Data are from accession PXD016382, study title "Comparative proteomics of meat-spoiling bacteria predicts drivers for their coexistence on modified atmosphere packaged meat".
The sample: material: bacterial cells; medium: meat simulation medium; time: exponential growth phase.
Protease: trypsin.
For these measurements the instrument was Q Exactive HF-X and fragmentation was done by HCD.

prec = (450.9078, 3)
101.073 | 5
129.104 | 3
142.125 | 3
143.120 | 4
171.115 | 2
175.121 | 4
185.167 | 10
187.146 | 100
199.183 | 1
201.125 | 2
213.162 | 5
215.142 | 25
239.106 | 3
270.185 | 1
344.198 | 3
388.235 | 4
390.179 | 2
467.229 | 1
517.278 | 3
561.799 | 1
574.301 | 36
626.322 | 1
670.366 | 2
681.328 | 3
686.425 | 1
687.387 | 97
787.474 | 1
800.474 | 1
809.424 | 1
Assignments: 175.121 y1 +R; 467.229 y3 +YE; 681.328 y5 +DV; 809.424 y6 +K; 561.799 y9++ +EAL; 626.322 y10++ +E; 201.125 a2
Rank 1: VEEALKDVYER
Chance of being right: 0.90
PTMs: none
Molecular formula: C59H95N15O21
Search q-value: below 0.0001
Measured neutral mass: 1349.702 Da